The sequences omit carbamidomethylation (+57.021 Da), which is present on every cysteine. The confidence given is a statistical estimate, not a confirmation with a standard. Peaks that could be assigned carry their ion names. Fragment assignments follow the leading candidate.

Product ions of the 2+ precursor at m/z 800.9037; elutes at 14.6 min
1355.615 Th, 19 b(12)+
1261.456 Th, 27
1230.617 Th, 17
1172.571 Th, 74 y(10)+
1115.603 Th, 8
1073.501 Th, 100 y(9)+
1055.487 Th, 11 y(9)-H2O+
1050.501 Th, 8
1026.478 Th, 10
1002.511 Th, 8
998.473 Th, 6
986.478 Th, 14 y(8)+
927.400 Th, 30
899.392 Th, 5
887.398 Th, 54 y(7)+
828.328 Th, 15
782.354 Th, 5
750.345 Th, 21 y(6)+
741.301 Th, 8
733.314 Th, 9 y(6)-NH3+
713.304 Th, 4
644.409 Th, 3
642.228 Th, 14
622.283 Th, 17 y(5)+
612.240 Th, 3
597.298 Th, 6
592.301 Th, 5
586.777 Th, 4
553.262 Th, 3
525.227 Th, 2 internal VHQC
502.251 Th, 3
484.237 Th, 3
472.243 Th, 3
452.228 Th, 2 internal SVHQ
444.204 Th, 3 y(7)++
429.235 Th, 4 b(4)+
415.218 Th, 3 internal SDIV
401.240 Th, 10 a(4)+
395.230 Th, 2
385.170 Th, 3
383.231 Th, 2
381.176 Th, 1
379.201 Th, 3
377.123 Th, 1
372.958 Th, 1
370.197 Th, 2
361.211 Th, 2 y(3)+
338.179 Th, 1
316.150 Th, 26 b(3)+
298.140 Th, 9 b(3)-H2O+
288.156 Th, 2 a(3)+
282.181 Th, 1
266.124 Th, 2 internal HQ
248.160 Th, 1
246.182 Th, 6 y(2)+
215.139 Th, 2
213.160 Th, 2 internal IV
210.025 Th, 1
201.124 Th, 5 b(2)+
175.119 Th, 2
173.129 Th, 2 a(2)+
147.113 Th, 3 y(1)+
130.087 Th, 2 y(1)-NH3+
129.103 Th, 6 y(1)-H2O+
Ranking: {"LSDIVSVHQCTDVK": 0.99}
Modifications: only the fixed ones | Formula: C67H113N19O24S | Calculated monoisotopic mass: 1599.7927 Da | Cleavages seen: 11 of 13 | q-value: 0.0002

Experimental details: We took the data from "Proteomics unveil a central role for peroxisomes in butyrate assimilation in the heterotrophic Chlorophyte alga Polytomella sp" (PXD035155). The sample material stems from Polytomella sp. SAG 198.80. Conditions of this sample: strain: SAG 198.80; material: cells; medium: HBP medium with butyrate (1 gC/L); time: exponential growth phase. Proteolysis: trypsin. Mass spectrometer used: Q Exactive HF.